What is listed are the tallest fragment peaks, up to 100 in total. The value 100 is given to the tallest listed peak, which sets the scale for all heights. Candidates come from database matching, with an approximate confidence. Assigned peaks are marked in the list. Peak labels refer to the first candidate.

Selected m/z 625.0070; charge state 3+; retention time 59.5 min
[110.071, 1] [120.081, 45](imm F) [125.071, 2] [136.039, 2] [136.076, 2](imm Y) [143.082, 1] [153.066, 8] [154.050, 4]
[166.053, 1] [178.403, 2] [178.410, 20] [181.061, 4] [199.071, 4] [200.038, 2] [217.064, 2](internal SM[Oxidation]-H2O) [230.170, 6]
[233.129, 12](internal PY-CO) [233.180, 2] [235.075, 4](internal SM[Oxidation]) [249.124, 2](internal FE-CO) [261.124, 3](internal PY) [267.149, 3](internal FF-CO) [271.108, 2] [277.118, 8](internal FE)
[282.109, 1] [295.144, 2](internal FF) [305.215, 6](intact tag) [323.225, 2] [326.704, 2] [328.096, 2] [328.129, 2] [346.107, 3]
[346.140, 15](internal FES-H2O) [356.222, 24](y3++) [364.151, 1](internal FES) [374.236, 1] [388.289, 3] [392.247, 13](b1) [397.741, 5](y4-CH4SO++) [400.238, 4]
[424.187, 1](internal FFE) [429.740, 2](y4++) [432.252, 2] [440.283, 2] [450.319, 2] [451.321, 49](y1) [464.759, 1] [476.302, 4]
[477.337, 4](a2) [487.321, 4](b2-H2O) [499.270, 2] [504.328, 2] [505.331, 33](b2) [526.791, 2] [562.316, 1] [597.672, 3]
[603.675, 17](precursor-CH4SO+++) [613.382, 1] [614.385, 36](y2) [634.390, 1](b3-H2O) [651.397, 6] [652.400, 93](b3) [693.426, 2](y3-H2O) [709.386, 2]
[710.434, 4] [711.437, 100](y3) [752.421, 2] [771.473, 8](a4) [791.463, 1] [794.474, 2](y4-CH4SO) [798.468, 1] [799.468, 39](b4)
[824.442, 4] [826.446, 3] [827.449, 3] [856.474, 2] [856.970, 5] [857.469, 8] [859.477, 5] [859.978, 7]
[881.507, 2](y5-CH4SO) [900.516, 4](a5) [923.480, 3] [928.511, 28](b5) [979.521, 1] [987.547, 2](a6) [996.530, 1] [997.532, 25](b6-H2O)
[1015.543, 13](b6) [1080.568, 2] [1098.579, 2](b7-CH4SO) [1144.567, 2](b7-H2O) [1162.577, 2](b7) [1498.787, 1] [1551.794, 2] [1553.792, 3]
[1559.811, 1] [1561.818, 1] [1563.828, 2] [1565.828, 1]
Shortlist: {"[TMTpro]-SIFFESM[Oxidation]PYK[TMTpro]": "99%"}
PTMs: a TMTpro tag on the N-terminus, oxidation on M7 and a TMTpro tag on K10
Precursor error: +0.2 ppm
Bond coverage: 9 of 9
Specificity: one end was not made by the enzyme
Residues whose order the peaks leave open: none

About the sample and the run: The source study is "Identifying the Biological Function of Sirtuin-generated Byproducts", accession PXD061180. The sample was taken from Homo sapiens. Sample details: strain: HCT116; material: cell lysate; extract: soluble fraction after 48-58 °C heat gradient; multiplexed treatments: water control, O-acetyl-ADP-ribose, ADP-ribose, nicotinamide, NAD, AMP (1 mM each). The sample was digested using trypsin. Spectra were recorded on Orbitrap Fusion Lumos using HCD fragmentation.